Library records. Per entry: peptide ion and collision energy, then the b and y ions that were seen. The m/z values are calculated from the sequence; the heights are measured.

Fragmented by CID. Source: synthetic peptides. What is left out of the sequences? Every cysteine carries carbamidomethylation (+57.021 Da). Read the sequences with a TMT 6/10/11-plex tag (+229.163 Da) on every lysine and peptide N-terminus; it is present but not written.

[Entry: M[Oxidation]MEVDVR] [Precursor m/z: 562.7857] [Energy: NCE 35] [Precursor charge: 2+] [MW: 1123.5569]
M/Z	intensity	ion
175.119	44	y1
244.645	11	y4++
274.187	899	y2
377.206	11	b1
488.283	55	y4
637.289	33	b3
851.384	999	b5
950.452	11	b6

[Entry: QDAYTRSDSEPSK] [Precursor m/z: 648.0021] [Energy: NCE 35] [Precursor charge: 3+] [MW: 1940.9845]
M/Z	intensity	ion
280.684	20	y3++
345.205	10	y4++
358.229	30	b1
376.276	120	y1
388.721	10	y5++
463.308	30	y2
473.256	290	b2
482.756	70	b6++
489.751	20	y7++
526.272	30	b7++
544.293	50	b3
560.361	480	y3
567.801	70	y8++
583.786	999	b8++
618.325	70	y9++
627.302	170	b9++
689.403	30	y4
691.823	400	b10++
699.857	20	y10++
707.356	70	b4
735.375	450	y11++
776.435	300	y5
792.889	170	y12++
808.404	20	b5
891.462	40	y6
978.494	30	y7
1382.639	10	b10

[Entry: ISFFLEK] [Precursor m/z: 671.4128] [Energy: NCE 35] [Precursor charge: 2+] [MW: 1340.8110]
M/Z	intensity	ion
343.254	400	b1
376.276	500	y1
430.286	290	b2
505.318	320	y2
577.355	270	b3
618.402	370	y3
724.423	330	b4
765.471	480	y4
837.507	250	b5
912.539	300	y5
966.550	360	b6
999.571	999	y6

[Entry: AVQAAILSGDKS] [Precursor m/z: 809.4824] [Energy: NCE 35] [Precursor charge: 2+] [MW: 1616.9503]
M/Z	intensity	ion
301.207	200	b1
400.276	270	b2
463.308	999	y2
528.334	410	b3
578.335	60	y3
599.371	390	b4
609.848	50	y10++
635.356	300	y4
659.382	150	y11++
670.409	659	b5
722.388	519	y5
756.961	989	b11++
783.493	609	b6
835.472	539	y6
896.577	380	b7
948.556	310	y7
983.609	170	b8
1019.593	330	y8
1040.630	20	b9
1090.631	310	y9
1155.657	689	b10
1218.689	190	y10
1317.758	140	y11